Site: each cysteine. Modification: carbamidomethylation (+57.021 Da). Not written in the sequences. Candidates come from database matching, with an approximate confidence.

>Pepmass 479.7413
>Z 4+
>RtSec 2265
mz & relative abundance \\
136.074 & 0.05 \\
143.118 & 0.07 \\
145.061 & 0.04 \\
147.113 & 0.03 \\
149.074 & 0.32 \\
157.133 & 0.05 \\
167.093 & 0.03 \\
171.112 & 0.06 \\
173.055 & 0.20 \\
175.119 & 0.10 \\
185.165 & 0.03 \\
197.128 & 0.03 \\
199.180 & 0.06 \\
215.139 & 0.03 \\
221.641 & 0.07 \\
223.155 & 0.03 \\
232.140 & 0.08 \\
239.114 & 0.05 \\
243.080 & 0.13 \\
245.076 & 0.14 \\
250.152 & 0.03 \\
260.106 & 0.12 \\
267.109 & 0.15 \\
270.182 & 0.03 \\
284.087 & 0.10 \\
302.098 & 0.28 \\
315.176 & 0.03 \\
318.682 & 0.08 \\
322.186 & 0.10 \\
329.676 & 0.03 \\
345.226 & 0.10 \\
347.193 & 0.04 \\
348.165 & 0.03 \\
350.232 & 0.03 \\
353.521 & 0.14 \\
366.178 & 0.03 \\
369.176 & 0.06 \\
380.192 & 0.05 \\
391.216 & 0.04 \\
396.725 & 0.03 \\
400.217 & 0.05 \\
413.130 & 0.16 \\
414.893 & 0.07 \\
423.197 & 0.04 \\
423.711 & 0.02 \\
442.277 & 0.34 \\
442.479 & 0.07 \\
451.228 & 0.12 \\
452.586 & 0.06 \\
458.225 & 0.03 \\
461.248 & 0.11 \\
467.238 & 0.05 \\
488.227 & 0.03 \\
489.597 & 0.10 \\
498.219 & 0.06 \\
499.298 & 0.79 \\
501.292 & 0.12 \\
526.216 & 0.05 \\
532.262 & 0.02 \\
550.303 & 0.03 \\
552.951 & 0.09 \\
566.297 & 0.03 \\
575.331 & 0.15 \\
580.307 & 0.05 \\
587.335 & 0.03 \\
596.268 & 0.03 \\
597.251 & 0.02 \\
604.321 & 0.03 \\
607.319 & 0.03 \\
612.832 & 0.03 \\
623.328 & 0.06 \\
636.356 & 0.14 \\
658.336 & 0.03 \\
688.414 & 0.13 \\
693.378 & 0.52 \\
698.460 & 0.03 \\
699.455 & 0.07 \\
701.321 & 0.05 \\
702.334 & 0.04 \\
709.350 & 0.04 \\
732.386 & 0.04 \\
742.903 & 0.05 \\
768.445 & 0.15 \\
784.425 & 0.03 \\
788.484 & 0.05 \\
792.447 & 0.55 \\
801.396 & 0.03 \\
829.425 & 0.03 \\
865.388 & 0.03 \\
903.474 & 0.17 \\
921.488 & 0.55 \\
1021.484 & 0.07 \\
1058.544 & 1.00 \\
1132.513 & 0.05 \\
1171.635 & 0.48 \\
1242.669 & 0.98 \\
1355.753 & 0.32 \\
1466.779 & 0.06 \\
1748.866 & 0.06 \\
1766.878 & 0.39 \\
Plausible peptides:
  MQGDEIALHEVGHGPLGR 99%
Mass error: -0.5 ppm
Intensity explained: 75%
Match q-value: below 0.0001
Source protein: Alkaline phosphatase (SMACR_01952, A0A8S8ZLL2)
Species: Sordaria macrospora
Neutral mass: 1914.936 Da
Annotation: 175.119: y1 +R, 232.140: y2 +G, 345.226: y3 +L, 442.277: y4 +P, 221.641: y4++, 499.298: y5 +G, 250.152: y5++, 636.356: y6 +H, 318.682: y6++, 693.378: y7 +G, 347.193: y7++, 792.447: y8 +V, 396.725: y8++, 921.488: y9 +E, 461.248: y9++, 1058.544: y10 +H, 353.521: y10+++, 1171.635: y11 +L, 391.216: y11+++, 1242.669: y12 +A, 414.893: y12+++, 1355.753: y13 +I, 452.586: y13+++, 742.903: y14++ +E, 552.951: y16+++ +GD, 260.106: b2 +MQ, 903.474: y9-H2O, 612.832: y12-H2O++, 1466.779: y14-H2O, 1766.878: y17-H2O, 243.080: b2-NH3, 143.118: int(LG-CO), 145.061: int(GD-CO), 171.112: int(LG), 173.055: int(GD), 239.114: int(HE-CO), 245.076: int(DE), 267.109: int(HE), 284.087: int(GDE-H2O), 302.098: int(GDE), 322.186: int(ALH), 348.165: int(HEV-H2O), 366.178: int(HEV), 380.192: int(LHE), 423.197: int(HEVG), 451.228: int(ALHE)

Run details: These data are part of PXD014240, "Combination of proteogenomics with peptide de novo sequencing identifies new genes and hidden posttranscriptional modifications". The biological material was derived from Sordaria macrospora. Sample conditions: strain: R19027 (wild type); genotype: wild type; genome: PRJNA391581; material: mycelium; time: 7 days; medium: BMM liquid medium; method: trypsin digestion, pH 8. Digestion: trypsin.